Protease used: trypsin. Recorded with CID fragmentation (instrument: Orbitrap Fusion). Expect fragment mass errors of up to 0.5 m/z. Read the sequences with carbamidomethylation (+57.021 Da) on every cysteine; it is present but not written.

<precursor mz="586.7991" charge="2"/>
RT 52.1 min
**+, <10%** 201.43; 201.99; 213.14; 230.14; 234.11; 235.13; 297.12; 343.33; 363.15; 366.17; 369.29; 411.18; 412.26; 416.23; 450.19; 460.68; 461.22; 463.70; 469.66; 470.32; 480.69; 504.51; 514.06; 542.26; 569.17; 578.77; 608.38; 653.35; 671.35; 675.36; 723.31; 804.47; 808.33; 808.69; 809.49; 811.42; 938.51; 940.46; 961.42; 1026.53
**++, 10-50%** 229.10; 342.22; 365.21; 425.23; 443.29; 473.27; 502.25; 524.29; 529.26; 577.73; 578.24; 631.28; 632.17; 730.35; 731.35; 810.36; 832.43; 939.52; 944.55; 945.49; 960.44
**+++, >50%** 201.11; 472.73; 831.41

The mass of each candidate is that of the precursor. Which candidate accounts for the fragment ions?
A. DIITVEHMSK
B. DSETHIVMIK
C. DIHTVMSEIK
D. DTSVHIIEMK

A: DIITVEHMSK. The number of matched b and y ions is 20 for A, 4 for B, 7 for C and 4 for D.

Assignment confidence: high, 99%
Peak labels:
234.11  y2+
365.21  y3+
502.25  y4+
631.28  y5+
730.35  y6+
831.41  y7+
416.23  y7++
944.55  y8+
472.73  y8++
529.26  y9++
229.10  b2+
342.22  b3+
443.29  b4+
542.26  b5+
671.35  b6+
808.33  b7+
939.52  b8+
1026.53  b9+
425.23  b4-H2O+
524.29  b5-H2O+
653.35  b6-H2O+
201.11  a2+
577.73  prec-H2O++
366.17  y3+ isotope
632.17  y5+ isotope
731.35  y6+ isotope
832.43  y7+ isotope
940.46  b8+ isotope
945.49  y8+ isotope